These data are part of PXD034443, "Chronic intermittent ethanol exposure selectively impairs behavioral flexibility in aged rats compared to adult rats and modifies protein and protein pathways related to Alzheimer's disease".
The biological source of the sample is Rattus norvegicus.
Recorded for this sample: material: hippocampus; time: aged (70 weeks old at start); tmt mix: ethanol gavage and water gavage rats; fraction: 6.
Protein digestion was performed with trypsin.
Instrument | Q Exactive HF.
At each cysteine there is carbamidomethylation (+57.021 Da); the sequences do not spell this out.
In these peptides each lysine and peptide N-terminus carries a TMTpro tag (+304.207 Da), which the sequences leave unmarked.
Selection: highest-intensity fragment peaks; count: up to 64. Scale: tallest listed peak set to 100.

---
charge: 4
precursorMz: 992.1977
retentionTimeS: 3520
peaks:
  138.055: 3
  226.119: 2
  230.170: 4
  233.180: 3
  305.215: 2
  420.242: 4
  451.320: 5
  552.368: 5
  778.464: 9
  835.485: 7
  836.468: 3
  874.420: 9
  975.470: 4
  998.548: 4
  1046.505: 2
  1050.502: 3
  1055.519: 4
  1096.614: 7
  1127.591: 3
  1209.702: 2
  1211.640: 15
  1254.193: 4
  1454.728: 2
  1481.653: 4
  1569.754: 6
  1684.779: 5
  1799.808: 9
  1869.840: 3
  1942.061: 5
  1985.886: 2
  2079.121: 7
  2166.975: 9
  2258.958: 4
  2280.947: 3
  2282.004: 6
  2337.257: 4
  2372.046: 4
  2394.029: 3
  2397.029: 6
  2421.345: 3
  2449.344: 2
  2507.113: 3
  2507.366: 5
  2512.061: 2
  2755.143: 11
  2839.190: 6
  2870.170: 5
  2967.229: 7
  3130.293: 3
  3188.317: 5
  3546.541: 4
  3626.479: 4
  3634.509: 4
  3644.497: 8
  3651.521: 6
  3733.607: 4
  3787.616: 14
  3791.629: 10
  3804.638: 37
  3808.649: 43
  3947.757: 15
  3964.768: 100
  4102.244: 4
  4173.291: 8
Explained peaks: 451.320 is y1 +K | 552.368 is y2 +T | 778.464 is y4 +PE | 835.485 is y5 +G | 998.548 is y6 +Y | 1127.591 is y7 +E | 1481.653 is y10 +CGD(na) | 2166.975 is y16 | 2282.004 is y17 +D | 2397.029 is y18 +D | 2512.061 is y19 +D | 2755.143 is y22 +GGE | 2870.170 is y23 +D | 3546.541 is y26 +KED | 420.242 is b1 +D | 1096.614 is b4 +KED | 1211.640 is b5 +D | 1454.728 is b8 +GGE | 1569.754 is b9 +D | 1684.779 is b10 +D | 1799.808 is b11 +D | 2258.958 is b15 | 2372.046 is b16 +L | 2839.190 is b20 | 3188.317 is b23 +EYG | 305.215 is intact tag
Best hit: DKEDDGGEDDDANCNLICGDEYGPETK plus a sodium ion in place of a proton (+21.982 Da), site not determined
Match probability: 0.90
Other contenders: none in contention
Organism: Rattus norvegicus